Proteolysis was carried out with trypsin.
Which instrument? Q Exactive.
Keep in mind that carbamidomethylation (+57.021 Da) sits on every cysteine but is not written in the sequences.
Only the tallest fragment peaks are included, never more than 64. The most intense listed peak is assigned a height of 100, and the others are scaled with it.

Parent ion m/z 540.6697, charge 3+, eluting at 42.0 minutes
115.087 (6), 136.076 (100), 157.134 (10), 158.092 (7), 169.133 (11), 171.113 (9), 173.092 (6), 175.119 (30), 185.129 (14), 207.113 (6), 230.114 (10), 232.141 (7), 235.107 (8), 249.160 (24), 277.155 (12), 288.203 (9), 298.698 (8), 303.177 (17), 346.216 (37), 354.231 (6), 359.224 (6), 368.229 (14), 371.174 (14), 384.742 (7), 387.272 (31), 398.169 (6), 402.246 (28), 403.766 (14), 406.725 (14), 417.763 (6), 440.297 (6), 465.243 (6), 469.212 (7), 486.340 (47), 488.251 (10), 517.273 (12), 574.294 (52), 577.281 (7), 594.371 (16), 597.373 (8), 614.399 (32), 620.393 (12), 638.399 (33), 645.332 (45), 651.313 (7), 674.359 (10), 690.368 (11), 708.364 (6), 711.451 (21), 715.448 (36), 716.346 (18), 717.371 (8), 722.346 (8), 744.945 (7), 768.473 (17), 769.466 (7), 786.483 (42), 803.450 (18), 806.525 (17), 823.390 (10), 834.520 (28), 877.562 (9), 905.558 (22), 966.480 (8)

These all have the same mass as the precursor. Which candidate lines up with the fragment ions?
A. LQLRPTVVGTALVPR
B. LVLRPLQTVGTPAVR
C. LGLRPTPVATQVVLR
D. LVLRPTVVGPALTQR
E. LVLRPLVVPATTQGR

Answer: C
The number of matched b and y ions is 1 for A, 2 for B, 14 for C, 2 for D and 2 for E.

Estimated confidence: 99%
Fragment assignments: y1 at 175.119 | y2 at 288.203 | y3 at 387.272 | y4 at 486.340 | y5 at 614.399 | y6 at 715.448 | y7 at 786.483 | b2 at 171.113 | b4 at 440.297 | b6 at 638.399 | b7(2+) at 368.229 | b8 at 834.520 | b8(2+) at 417.763 | b9 at 905.558 | y1-NH3 at 158.092 | y5-NH3 at 597.373 | y7-H2O at 768.473 | y7-H2O(2+) at 384.742 | b6-H2O at 620.393 | b7-H2O(2+) at 359.224 | a8 at 806.525 | a9 at 877.562
Likely interfering peptide: IAAYYASYAAGDVAGR, 3+, precursor 540.27. Ions: b2 at 185.129 | y2 at 232.141 | y3 at 303.177 | y4 at 402.246 | y5 at 517.273 | y6 at 574.294 | y7 at 645.332